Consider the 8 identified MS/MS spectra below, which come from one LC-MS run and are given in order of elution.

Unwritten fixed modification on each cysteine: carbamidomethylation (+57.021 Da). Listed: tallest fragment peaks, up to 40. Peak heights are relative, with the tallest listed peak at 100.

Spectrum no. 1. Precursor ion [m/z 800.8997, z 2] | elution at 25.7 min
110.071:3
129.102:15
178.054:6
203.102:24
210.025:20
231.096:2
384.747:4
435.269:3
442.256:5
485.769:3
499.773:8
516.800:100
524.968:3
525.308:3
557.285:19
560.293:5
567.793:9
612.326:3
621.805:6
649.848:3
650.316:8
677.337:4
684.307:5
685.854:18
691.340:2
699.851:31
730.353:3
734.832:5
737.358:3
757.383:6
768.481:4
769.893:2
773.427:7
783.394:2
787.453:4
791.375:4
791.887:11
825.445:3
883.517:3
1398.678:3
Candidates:
- KRVRLDDDDEGVPS - 0.99
Molecular formula: C65H109N21O26 | Bond coverage: 7 of 13 | Protein match: Cyclin-dependent kinase 5 (CDK5, Q00535) | Organism: Homo sapiens
Ion assignments: y2+ at 203.102; b7++ at 442.256; b8++ at 499.773; b9++ at 557.285; b10++ at 621.805; b11++ at 650.316; b12-NH3++ at 691.340; b12++ at 699.851; b6+ at 768.481; p-H2O++ at 791.887; b7+ at 883.517

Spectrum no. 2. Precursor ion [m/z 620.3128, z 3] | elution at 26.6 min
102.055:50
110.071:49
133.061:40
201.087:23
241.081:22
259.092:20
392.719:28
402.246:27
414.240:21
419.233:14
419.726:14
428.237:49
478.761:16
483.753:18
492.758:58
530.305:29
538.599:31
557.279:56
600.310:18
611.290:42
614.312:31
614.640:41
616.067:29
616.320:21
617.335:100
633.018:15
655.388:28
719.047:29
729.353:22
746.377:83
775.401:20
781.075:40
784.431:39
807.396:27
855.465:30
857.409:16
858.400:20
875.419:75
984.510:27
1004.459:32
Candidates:
- KRQLEEAEEESQRIN - 0.99
Molecular formula: C75H127N25O30 | Bond coverage: 10 of 14 | Protein match: Myosin-11 (MYH11, P35749) | Organism: Homo sapiens
Ion assignments: imm(E) at 102.055; y1+ at 133.061; internal EA at 201.087; internal EE-H2O at 241.081; internal EE at 259.092; b6++ at 392.719; y3+ at 402.246; b7-H2O++ at 419.233; b7-NH3++ at 419.726; b7++ at 428.237; b8-H2O++ at 483.753; b8++ at 492.758; y4+ at 530.305; b9++ at 557.279; y5-NH3+ at 600.310; p-H2O+++ at 614.312; p-NH3+++ at 614.640; y5+ at 617.335; b5+ at 655.388; y6+ at 746.377; b6+ at 784.431; b13++ at 807.396; b7+ at 855.465; y7-H2O+ at 857.409; y7-NH3+ at 858.400; y7+ at 875.419; b8+ at 984.510; y8+ at 1004.459

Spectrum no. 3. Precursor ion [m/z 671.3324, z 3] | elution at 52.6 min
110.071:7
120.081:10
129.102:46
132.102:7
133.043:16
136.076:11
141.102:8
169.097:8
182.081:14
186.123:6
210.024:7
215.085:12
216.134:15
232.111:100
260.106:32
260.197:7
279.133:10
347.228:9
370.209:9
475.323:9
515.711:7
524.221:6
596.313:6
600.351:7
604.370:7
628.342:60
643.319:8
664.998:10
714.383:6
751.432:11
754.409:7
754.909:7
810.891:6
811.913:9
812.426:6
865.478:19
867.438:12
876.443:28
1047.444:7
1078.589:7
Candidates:
- CVEDSKDVNVNFEKSKL as its M+1 isotope - 0.99
Molecular formula: C85H139N23O31S | Bond coverage: 11 of 16 | Protein match: Prostaglandin E synthase 3 (PTGES3, Q15185) | Organism: Homo sapiens
Ion assignments: imm(F) at 120.081; y1+ at 132.102; a1+ at 133.043; internal SK at 216.134; a2+ at 232.111; b2+ at 260.106; y2+ at 260.197; y3+ at 347.228; y4+ at 475.323; b9-NH3++ at 515.711; b9++ at 524.221; y5+ at 604.370; p-H2O+++ at 664.998; y6+ at 751.432; y13++ at 754.409; y13++ M+1 at 754.909; y7+ at 865.478; y15-H2O++ at 867.438; y15++ at 876.443; b9+ at 1047.444; y9+ at 1078.589

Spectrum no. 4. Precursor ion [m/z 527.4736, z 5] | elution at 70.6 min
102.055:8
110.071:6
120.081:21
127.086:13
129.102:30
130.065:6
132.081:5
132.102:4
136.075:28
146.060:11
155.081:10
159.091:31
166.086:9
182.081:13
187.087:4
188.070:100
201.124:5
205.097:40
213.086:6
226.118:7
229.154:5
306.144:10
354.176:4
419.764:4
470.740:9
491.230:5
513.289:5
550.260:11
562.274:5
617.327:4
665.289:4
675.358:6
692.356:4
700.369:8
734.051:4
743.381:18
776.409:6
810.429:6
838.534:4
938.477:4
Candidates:
- GPAQHAISTEKIKAKYPDYEVTW as its M+1 isotope - 0.99
Molecular formula: C121H182N30O36 | Bond coverage: 11 of 22 | Protein match: 14 kDa phosphohistidine phosphatase (PHPT1, Q9NRX4) | Organism: Homo sapiens
Ion assignments: imm(E) at 102.055; imm(H) at 110.071; a2+ at 127.086; imm(Y) at 136.075; b2+ at 155.081; imm(W) at 159.091; y1-H2O+ at 187.087; internal IS at 201.124; y1+ at 205.097; internal PD at 213.086; b3+ at 226.118; y2+ at 306.144; b4+ at 354.176; b5+ at 491.230; b6+ at 562.274; b12++ at 617.327; b7+ at 675.358; b19+++ at 700.369; b20+++ at 743.381; b21+++ at 776.409

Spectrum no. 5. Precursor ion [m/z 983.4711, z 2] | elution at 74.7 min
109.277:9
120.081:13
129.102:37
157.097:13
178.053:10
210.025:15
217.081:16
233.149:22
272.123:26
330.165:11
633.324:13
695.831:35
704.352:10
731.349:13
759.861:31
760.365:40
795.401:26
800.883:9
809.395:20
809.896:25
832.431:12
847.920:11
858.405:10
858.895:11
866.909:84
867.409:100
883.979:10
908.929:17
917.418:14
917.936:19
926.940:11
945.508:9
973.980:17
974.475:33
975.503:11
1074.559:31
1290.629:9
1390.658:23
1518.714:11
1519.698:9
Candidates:
- GVDFEKRIEGSGDQ(+0.98)VDTL - 0.90
Molecular formula: C83H132N22O33 | Bond coverage: 11 of 17 | Protein match: Dynamin-2 (DNM2, P50570) | Organism: Homo sapiens
Ion assignments: imm(F) at 120.081; a2+ at 129.102; b2+ at 157.097; internal DT at 217.081; y2+ at 233.149; b3+ at 272.123; y3-H2O+ at 330.165; b13++ at 695.831; b14++ at 760.365; b15-H2O++ at 800.883; b15++ at 809.896; b7+ at 832.431; y15++ at 847.920; b16-H2O++ at 858.405; b16-NH3++ at 858.895; b16++ at 867.409; b17-H2O++ at 908.929; b17++ at 917.936; b8+ at 945.508; p-H2O++ at 974.475; b9+ at 1074.559; y12+ at 1290.629; b13+ at 1390.658; b14+ at 1519.698

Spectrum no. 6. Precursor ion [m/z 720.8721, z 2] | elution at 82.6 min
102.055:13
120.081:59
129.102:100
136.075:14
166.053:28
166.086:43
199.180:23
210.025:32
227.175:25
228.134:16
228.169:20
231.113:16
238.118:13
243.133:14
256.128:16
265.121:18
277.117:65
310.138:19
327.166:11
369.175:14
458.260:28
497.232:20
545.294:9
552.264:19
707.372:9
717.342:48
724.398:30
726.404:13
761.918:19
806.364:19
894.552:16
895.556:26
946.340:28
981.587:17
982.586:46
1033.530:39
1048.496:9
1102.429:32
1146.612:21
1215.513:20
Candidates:
- KVPVGDQPPDIEF - 0.90
Molecular formula: C66H101N15O21 | Bond coverage: 5 of 12 | Protein match: Dynamin-1 (DNM1, Q05193) | Organism: Homo sapiens
Ion assignments: imm(E) at 102.055; imm(F) at 120.081; y1+ at 166.086; b2+ at 228.169; y2-H2O+ at 277.117; internal PPD at 310.138; internal PVGD at 369.175; internal PVGDQ at 497.232; internal PPDIE at 552.264; b7-NH3+ at 707.372; y6+ at 717.342; b7+ at 724.398; b10+ at 1033.530; b11+ at 1146.612

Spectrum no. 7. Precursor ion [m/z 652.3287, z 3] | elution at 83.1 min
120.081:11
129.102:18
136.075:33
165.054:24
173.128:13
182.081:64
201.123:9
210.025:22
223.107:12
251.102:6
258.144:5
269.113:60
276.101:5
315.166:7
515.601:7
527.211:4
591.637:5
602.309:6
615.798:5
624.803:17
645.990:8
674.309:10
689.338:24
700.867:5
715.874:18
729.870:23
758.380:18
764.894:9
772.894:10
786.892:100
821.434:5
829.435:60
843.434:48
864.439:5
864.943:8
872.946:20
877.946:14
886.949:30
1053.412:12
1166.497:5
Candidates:
- SSREVDRMVSTPIGGLSY as its M+1 isotope - 0.90
Molecular formula: C82H136N24O29S | Bond coverage: 7 of 17 | Protein match: Medium-chain acyl-CoA ligase ACSF2, mitochondrial (ACSF2, Q96CM8) | Organism: Homo sapiens
Ion assignments: imm(Y) at 136.075; internal LS-CO at 173.128; y1+ at 182.081; internal LS at 201.123; y2-H2O+ at 251.102; internal GLS at 258.144; y2+ at 269.113; internal GGLS at 315.166; b11-H2O++ at 615.798; b11++ at 624.803; p-H2O+++ at 645.990; b6+ at 674.309; y13-H2O++ at 689.338; b13++ at 729.870; b14++ at 758.380; b15++ at 786.892; b16++ at 843.434; b17-H2O++ at 877.946; b17++ at 886.949

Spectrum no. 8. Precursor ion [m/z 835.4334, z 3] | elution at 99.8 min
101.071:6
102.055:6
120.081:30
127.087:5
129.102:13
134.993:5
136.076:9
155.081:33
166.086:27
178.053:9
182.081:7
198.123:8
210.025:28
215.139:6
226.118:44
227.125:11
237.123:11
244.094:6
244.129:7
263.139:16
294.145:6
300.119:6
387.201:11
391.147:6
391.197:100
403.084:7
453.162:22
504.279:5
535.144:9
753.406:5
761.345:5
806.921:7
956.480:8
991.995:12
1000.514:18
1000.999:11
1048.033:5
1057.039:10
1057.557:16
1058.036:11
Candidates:
- KDVDRIIGLDQVAGMSETALPGAF as its M+1 isotope - 0.85
Molecular formula: C109H179N29O36S | Bond coverage: 6 of 23 | Protein match: Myosin-9 (MYH9, P35579) | Organism: Homo sapiens
Ion assignments: imm(Q) at 101.071; imm(E) at 102.055; imm(F) at 120.081; internal PG-CO at 127.087; internal PG at 155.081; y1+ at 166.086; b2-H2O+ at 226.118; y2+ at 237.123; internal DQ at 244.094; b2+ at 244.129; y3+ at 294.145; y4+ at 391.197; y5+ at 504.279; b18-NH3++ at 956.480; b19-NH3++ at 991.995; b19++ at 1000.514

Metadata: In terms of species, the sample is from Homo sapiens. Experimental condition: material: prefrontal cortex, sarkosyl-insoluble filament extract; clinical group: FTLD-TDP type C; extract: sarkosyl-insoluble, chymotrypsin digest; fraction: 1. Protease: chymotrypsin. MS2 spectra: HCD, acquired on Q Exactive Plus.